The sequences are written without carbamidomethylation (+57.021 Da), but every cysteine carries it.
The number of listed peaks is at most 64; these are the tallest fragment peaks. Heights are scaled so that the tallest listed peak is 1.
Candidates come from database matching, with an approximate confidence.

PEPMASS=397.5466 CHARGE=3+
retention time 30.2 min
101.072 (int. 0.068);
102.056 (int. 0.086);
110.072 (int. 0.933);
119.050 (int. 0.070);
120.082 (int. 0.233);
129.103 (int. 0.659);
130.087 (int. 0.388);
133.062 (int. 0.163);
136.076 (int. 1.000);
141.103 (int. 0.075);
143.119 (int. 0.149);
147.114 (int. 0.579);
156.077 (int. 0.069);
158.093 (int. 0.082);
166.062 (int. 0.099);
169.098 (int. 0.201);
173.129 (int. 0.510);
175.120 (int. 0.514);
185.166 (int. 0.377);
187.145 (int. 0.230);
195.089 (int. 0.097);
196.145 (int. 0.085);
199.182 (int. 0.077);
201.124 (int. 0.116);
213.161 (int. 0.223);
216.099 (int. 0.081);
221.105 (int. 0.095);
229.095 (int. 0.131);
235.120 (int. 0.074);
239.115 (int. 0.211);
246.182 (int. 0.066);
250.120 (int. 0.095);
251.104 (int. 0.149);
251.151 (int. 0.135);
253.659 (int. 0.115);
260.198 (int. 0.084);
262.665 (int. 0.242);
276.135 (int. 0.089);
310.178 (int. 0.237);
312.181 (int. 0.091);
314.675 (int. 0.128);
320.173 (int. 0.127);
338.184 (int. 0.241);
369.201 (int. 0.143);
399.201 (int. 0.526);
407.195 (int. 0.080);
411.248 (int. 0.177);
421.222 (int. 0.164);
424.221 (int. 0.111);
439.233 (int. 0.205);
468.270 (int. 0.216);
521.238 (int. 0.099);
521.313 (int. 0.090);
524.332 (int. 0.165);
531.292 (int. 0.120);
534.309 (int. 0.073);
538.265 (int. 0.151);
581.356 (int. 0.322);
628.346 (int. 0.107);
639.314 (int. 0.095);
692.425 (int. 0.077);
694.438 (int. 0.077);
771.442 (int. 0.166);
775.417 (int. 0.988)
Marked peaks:
* 147.114 = y1
* 310.178 = y2
* 424.221 = y3
* 538.265 = y4
* 639.314 = y5
* 201.124 = b2
* 338.184 = b3
* 439.233 = b4
* 129.103 = y1-H2O
* 130.087 = y1-NH3
* 407.195 = y3-NH3
* 521.238 = y4-NH3
* 320.173 = b3-H2O
* 421.222 = b4-H2O
* 534.309 = b5-H2O
* 173.129 = a2
* 110.072 = immonium H
* 136.076 = immonium Y
Best hit: SIHTLTNNYK, probability 0.99
Modifications: none
Theoretical neutral mass: 1189.6091 Da
Error: +7.4 ppm
Matched intensity: 42%
Bond coverage: 8 of 9
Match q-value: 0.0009
Protein: Uncharacterized protein (CAALFM_C403320WA, A0A1D8PLS7)
Precursor neutral mass: 1189.618 Da
Residues whose order the peaks leave open: S1-I2
Further peaks fit a co-eluting peptide: VLLVGHR (2+, m/z 397.26): y1 175.120, b2 213.161, y2 312.181, y3 369.201, y4 468.270, y5 581.356, y6 694.438

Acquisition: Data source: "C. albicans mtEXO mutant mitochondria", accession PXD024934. The sample analysed here came from Candida albicans. Sample conditions: material: isolated mitochondria; extract: FASP trypsin digest. Proteolysis: trypsin. Instrument: LTQ Orbitrap Elite, HCD.